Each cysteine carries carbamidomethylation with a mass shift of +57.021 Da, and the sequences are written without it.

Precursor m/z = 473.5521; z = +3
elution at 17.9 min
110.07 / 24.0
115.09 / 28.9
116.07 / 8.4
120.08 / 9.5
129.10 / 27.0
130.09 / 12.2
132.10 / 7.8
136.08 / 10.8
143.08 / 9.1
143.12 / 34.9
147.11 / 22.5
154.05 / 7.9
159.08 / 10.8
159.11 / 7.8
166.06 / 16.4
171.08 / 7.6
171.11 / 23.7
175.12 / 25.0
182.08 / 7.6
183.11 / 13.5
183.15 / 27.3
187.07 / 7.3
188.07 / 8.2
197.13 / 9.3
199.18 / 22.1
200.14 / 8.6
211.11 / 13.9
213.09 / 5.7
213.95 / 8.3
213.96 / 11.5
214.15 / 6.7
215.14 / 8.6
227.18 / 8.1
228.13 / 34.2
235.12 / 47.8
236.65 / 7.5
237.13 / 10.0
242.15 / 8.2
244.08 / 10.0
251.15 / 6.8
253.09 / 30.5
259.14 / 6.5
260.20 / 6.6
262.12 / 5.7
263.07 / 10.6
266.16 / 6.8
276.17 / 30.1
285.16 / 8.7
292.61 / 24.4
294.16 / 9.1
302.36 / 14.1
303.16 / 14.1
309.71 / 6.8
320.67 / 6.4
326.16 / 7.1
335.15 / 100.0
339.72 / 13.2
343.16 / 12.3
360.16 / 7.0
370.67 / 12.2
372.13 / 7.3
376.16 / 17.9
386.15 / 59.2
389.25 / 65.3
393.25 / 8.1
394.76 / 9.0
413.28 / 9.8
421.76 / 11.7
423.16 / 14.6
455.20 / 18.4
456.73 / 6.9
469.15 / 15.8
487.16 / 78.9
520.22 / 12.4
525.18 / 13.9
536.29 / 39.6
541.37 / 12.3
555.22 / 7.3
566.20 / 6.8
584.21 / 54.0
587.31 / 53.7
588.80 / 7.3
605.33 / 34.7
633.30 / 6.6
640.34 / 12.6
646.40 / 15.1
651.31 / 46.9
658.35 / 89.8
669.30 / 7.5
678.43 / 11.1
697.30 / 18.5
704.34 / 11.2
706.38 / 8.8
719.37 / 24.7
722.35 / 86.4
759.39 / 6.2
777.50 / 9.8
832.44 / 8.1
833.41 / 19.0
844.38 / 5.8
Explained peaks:
175.12: y1
276.17: y2
389.25: y3
536.29: y4
651.31: y5
326.16: y5++
722.35: y6
372.13: b3
487.16: b4
244.08: b4++
584.21: b5
292.61: b5++
697.30: b6
259.14: y2-NH3
587.31: y5-CH4SO
633.30: y5-H2O
294.16: y5-CH4SO++
658.35: y6-CH4SO
704.34: y6-H2O
171.08: b2-CH4SO
423.16: b4-CH4SO
469.15: b4-H2O
520.22: b5-CH4SO
566.20: b5-H2O
669.30: a6
110.07: imm. H
First choice: SM[+15.9949]HDPIADM[+15.9949]LTR - 99%
Modified residues: oxidation on M2 and oxidation on M9
Precursor mass error: +1.0 ppm
Explained intensity: 41%
Source protein: Small ribosomal subunit protein uS8 (rpsH, Q5ZYM9)
Protein positions: 2-13
Taxon: Legionella pneumophila
Residues whose order the peaks leave open: S1-H3

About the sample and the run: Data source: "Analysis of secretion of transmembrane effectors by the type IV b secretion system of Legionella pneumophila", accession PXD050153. The sample originates from Legionella pneumophila. Proteolysis was carried out with trypsin. Mass spectrometer Q Exactive, fragmentation HCD.